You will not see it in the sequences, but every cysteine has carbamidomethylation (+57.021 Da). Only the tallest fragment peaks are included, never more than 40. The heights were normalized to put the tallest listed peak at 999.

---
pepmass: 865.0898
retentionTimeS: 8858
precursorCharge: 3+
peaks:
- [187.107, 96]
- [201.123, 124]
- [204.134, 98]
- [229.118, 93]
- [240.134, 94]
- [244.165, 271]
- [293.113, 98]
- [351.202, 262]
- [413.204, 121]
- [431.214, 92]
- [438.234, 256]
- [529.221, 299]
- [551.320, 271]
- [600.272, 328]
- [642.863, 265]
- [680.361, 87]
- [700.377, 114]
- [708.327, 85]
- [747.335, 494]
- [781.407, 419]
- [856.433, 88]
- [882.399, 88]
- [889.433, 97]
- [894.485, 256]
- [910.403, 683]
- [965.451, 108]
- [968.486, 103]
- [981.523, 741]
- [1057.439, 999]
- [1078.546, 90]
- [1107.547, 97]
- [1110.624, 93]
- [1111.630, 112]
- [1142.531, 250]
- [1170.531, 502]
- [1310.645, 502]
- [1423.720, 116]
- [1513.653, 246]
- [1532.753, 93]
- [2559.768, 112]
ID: ERAQDFYM[+15.9949]ILDDVSITELSFGK [0.99]
Calculated mass: 2592.2418 Da
Mass error: +2.2 ppm
Bond coverage: 15 of 21
Source protein: PHB2 (MEDL_23661, A0A8S3RSP0)
Residues: 167-188
Taxon: Mytilus edulis
Stretches of unproven order: E1-D5, G21-K22
What each peak is: b8 at 1057.439, y9 at 981.523, b7 at 910.403, y12 at 1310.645, b9 at 1170.531, b6 at 747.335, y7 at 781.407, b5 at 600.272, b8++ at 529.221, y5 at 551.320, y3 at 351.202, y4 at 438.234, y8 at 894.485, a9 at 1142.531, b12 at 1513.653, internal SI at 201.123, y13 at 1423.720, y2 at 204.134, y2-NH3 at 187.107, internal LD at 229.118, internal SITE at 431.214, y6 at 680.361

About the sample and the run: The sample analysed here came from Mytilus edulis. Protein cleavage by trypsin. Acquired on Q Exactive.